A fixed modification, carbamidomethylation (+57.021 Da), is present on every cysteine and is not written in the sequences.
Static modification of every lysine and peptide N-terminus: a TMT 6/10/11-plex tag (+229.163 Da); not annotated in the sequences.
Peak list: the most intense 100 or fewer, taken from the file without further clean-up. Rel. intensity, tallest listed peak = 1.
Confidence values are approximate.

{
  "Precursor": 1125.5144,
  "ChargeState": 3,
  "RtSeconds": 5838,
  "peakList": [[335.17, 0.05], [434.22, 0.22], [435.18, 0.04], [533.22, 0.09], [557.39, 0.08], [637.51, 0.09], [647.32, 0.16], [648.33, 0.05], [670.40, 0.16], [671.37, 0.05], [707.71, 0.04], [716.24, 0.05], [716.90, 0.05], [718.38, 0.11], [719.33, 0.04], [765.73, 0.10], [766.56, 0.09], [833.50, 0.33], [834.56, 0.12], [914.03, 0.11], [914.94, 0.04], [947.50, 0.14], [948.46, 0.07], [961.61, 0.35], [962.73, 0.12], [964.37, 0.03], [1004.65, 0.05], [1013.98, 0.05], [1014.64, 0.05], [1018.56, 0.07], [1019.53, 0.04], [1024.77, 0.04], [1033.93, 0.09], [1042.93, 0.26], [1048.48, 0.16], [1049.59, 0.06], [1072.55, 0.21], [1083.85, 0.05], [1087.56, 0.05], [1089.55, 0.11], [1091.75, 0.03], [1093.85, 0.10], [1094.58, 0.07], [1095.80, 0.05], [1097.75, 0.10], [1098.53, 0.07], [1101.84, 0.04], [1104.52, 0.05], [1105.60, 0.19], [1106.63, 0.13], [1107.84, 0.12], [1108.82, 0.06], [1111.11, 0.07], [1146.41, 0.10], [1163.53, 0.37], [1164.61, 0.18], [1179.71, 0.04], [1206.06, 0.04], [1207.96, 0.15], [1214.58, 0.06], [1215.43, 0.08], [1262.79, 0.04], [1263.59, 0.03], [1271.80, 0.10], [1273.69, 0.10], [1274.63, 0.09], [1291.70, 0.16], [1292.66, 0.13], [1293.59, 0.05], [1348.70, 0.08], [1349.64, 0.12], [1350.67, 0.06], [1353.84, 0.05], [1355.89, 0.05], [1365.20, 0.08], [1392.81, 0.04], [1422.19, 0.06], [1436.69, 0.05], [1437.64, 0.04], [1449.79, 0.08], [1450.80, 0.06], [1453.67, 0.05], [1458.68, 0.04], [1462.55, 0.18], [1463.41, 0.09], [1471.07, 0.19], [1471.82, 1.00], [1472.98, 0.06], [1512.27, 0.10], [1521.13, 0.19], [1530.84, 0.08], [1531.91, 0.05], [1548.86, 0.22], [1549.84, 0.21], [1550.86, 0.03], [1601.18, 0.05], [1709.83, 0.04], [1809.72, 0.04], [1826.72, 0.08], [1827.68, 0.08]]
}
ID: VEVLYQGSWGTVCDDSWDTNDANVVCR
Probability: 99%
Elemental formula: C141[13C]4H217N38[15N]O50S2; Calculated monoisotopic mass: 3373.5182 Da; Precursor error: +0.9 ppm; Share of listed intensity explained: 56%; Bond coverage: 19 of 26; From protein: Scavenger receptor cysteine-rich domain-containing protein DMBT1 (DMBT1, Q9UGM3); Species: Homo sapiens; Precursor neutral mass: 3373.521 Da
Ion assignments: 335.17 [y2]; 434.22 [y3]; 435.18 [y3 isotope]; 533.22 [y4]; 557.39 [b3]; 647.32 [y5]; 648.33 [y5 isotope]; 670.40 [b4]; 671.37 [b4 isotope]; 718.38 [y6]; 719.33 [y6 isotope]; 833.50 [b5 or y7]; 914.03 [y15++]; 947.50 [y8]; 948.46 [y8 isotope]; 961.61 [b6]; 962.73 [b6 isotope]; 1018.56 [b7]; 1019.53 [b7 isotope]; 1048.48 [y9]; 1049.59 [y9 isotope]; 1087.56 [b8-H2O]; 1097.75 [b17-H2O++]; 1105.60 [b8]; 1146.41 [y10-NH3]; 1163.53 [y10]; 1164.61 [y10 isotope]; 1207.96 [y21++]; 1214.58 [b19++]; 1271.80 [b20++ or y22++]; 1273.69 [b9-H2O]; 1291.70 [b9]; 1292.66 [b9 isotope]; 1348.70 [b10]; 1349.64 [y11]; 1350.67 [y11 isotope]; 1436.69 [y12]; 1437.64 [y12 isotope]; 1449.79 [b11]; 1450.80 [b11 isotope]; 1471.07 [b24++]; 1521.13 [b25++]; 1530.84 [b12-H2O]; 1548.86 [b12]; 1549.84 [b12 isotope]; 1809.72 [y15-NH3]; 1826.72 [y15]; 1827.68 [y15 isotope]

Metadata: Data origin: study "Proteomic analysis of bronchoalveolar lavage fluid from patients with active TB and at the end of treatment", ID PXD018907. The sample analysed here came from Homo sapiens. Experimental condition: material: bronchoalveolar lavage fluid supernatant; mixed groups: active TB pretreatment and end of treatment in one TMT set; extract: albumin and IgG depleted, C18 StageTip fractionated peptides; fraction: fraction 3. The digesting enzyme was trypsin. MS2 spectra: CID, acquired on Orbitrap Fusion Lumos. MS2 resolution: low (0.5 m/z tolerance).